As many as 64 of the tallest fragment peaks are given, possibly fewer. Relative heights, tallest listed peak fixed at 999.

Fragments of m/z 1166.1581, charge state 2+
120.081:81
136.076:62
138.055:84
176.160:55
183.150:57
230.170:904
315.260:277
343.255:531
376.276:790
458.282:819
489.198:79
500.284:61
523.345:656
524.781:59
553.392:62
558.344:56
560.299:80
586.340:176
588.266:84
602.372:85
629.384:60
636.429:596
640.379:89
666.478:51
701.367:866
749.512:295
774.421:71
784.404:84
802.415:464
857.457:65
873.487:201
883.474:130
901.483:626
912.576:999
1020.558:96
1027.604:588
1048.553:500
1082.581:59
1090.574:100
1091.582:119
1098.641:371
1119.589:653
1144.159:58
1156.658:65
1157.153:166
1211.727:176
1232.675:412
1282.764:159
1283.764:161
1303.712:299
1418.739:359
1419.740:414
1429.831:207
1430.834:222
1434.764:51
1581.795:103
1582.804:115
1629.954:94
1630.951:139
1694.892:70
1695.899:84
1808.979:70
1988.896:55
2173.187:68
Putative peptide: (tmt)-LDQDTVFALAN(deam)YILFK(tmt) with an M+1 precursor
Probability: 0.90
Formula: C105[13C]8H174N20[15N]2O30; Matched intensity: 90%
Peak annotations: 912.576 [y5], 230.170 [cleaved tag], 701.367 [b4], 458.282 [b2], 376.276 [y1], 523.345 [y2], 1119.589 [b8], 901.483 [b6], 636.429 [y3], 1027.604 [y6], 343.255 [b1], 1048.553 [b7], 802.415 [b5], 1419.740 [b11 13C], 1232.675 [b9], 1098.641 [y7], 1418.739 [b11], 1303.712 [b10], 749.512 [y4], 315.260 [a1], 1430.834 [y10 13C], 1429.831 [y10], 873.487 [a6], 1211.727 [y8], 586.340 [b3], 1157.153 [p-NH3 2+], 1283.764 [y9 13C], 1282.764 [y9], 1630.951 [y12 13C], 883.474 [b6-H2O], 1582.804 [b12 13C], 1581.795 [b12], 1020.558 [a7], 1629.954 [y12], 1695.899 [b13 13C], 784.404 [b5-H2O], 120.081 [imm(F)], 774.421 [a5], 1694.892 [b13], 1156.658 [p-H2O 2+], 136.076 [imm(Y)], 558.344 [a3]

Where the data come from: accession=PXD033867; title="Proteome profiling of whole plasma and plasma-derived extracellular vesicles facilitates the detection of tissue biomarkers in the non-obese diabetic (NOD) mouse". The sample derives from Mus musculus. Plasma from pre-diabetic NOD mice (a type 1 diabetes model) was profiled as whole depleted plasma and as plasma-derived extracellular vesicle fractions. The aim was to test whether parallel analysis increases proteome depth and helps find tissue-enriched proteins. Recorded for this sample: strain: NOD; fraction: HiRIEF fraction 02. Proteins were proteolysed with trypsin. MS2 spectra: HCD, acquired on Q Exactive HF.